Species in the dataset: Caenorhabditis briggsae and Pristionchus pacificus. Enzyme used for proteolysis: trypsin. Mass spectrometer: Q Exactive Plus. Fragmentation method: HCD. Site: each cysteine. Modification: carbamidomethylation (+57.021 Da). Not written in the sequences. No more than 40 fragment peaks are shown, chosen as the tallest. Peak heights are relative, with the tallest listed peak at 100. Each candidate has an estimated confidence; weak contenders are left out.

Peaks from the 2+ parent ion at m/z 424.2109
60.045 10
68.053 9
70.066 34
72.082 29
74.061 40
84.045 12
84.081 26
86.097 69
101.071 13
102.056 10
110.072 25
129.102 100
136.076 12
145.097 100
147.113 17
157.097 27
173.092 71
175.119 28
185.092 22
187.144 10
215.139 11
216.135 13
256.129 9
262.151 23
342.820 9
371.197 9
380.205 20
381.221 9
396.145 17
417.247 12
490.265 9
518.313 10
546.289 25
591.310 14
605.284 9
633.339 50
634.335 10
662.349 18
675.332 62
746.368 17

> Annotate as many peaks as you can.
74.06 is a(1), 84.05 is Imm-E-H2O, 86.10 is Imm-L/I, 102.06 is Imm-E, 145.10 is a(2), 173.09 is b(2), 175.12 is y(1), 417.25 is y(3), 546.29 is y(4), 675.33 is y(5), 746.37 is y(6)

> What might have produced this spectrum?
TAEELER
Confidence in the match: 0.99
Also possible: none close

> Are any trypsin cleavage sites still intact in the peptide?
Count: 0.